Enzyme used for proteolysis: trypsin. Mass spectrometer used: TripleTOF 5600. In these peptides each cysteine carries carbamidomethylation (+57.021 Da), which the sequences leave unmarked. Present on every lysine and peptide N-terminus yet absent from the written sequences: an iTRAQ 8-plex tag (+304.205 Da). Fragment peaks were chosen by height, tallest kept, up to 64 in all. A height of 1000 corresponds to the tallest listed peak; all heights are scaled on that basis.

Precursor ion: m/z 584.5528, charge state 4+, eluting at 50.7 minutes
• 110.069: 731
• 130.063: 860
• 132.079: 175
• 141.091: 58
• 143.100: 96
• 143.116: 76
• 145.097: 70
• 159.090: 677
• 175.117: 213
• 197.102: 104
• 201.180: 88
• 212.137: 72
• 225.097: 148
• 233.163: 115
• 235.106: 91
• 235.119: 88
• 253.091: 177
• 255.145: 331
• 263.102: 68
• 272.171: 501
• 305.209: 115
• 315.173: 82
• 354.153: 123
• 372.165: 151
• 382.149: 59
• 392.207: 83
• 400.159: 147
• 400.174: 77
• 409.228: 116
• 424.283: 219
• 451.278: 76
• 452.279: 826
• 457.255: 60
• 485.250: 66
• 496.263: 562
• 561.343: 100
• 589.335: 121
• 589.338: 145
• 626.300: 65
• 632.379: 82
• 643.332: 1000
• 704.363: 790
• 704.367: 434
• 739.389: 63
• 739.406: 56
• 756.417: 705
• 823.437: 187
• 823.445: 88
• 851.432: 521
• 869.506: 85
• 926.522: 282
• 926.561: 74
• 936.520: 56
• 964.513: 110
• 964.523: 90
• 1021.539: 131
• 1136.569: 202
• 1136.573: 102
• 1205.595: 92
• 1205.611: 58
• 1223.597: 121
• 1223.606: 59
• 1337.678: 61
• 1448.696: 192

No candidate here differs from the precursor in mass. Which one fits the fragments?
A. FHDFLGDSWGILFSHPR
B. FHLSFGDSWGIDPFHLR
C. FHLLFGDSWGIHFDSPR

Option A, FHDFLGDSWGILFSHPR. Ion types: b and y; matched: 16 for A, 4 for B and 5 for C.

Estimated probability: 99%
Ion assignments: immonium H 110.069; immonium W 159.090; y1 175.117; int(SH-CO) 197.102; int(SH) 225.097; int(FS) 235.106; int(HP) 235.119; int(HD) 253.091; y2-NH3 255.145; int(DF) 263.102; y2 272.171; int(FSH-H2O) 354.153; int(FSH) 372.165; y3-NH3 392.207; int(HDF) 400.159; y3 409.228; a1 424.283; b1 452.279; int(LFSH) 485.250; y4 496.263; a2 561.343; b2 589.338; y5-NH3 626.300; y5 643.332; b3 704.367; y6-NH3 739.389; y6 756.417; a4 823.437; b4 851.432; y7 869.506; y8 926.522; a5 936.520; b5 964.523; b6 1021.539; b7 1136.569; b8-H2O 1205.595; b8 1223.597; b10-H2O 1448.696